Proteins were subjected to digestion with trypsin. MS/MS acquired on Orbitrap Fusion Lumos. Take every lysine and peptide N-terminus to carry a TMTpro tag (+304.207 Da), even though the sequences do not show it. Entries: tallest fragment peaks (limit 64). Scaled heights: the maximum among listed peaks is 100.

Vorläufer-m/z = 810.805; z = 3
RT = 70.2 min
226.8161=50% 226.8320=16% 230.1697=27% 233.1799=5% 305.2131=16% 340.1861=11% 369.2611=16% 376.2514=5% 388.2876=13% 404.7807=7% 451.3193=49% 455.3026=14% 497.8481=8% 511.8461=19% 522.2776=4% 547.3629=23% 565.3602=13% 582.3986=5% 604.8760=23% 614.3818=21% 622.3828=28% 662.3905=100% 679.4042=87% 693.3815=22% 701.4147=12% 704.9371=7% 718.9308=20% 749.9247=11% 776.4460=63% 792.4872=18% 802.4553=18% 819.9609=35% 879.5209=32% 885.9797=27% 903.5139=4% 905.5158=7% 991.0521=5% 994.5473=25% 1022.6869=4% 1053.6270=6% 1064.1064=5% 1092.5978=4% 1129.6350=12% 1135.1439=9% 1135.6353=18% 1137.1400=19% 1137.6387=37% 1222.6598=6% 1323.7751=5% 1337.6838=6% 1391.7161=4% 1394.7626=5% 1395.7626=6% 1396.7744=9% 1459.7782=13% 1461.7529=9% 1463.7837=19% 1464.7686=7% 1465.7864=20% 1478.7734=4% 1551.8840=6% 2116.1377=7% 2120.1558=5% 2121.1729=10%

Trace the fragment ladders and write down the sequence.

Converting the precursor at m/z 810.805 (3+) to neutral mass gives 2429.393 Da.

The y-ion series, read from the C-terminus, with a start of 19.018 (water plus a proton):
y1 451.3193: +432.3015 = K(+304.21)
y2 565.3602: +114.0409 = N
y3 622.3828: +57.0226 = G
y4 679.4042: +57.0214 = G
y5 792.4872: +113.0830 = L/I
y6 879.5209: +87.0337 = S
y7 994.5473: +115.0264 = D
y9 1222.6598: +228.1125 = a gap that could be D + L/I, or E + V, or M + P
y10 1337.6838: +115.0240 = D
Final y -> MH+: 1092.72 = unidentified residues

b series, N-terminal end first, starting from the mass of a proton (1.007):
b(n) 1022.6869: +1021.6796 = unidentified residues
b(n) 1323.7751: +301.0882 = a gap that could be D + W
b(n) 1551.8840: +228.1089 = a gap that could be D + L/I, or E + V, or M + P

Between the cleavages of b 1022.6869 and y 1337.6838, by the precursor mass: 71.04 = A
Between the cleavages of b 1323.7751 and y 1222.6598, by the precursor mass: 115.03 = D
Between the cleavages of b 1323.7751 and y 994.5473, by the precursor mass: 113.09 = L/I

These steps get as far as [gap 1021.6796]ADDLDSLGGNK, leaving the gaps open. L stands for leucine or isoleucine, which have the same mass.

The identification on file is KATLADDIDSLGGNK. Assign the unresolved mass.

1021.6796 Da is (tmtpro)-K(tmtpro)ATL, whose residues add up to 1021.678.
Calculated mass 2429.395 Da; observed 2429.393 Da.

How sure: confident
Peak assignments:
ion	m/z
cleaved tag	305.2131
b1^2+	369.2611
b2^2+	404.7807
y1	451.3193
b3^2+	455.3026
b4^2+	511.8461
b5^2+	547.3629
y2	565.3602
b6^2+	604.8760
y3	622.3828
b7^2+	662.3905
y4	679.4042
b8^2+	718.9308
b9^2+	776.4460
y5	792.4872
b10^2+	819.9609
y6	879.5209
y7	994.5473
b4	1022.6869
y9	1222.6598
b7	1323.7751
y10	1337.6838
b9	1551.8840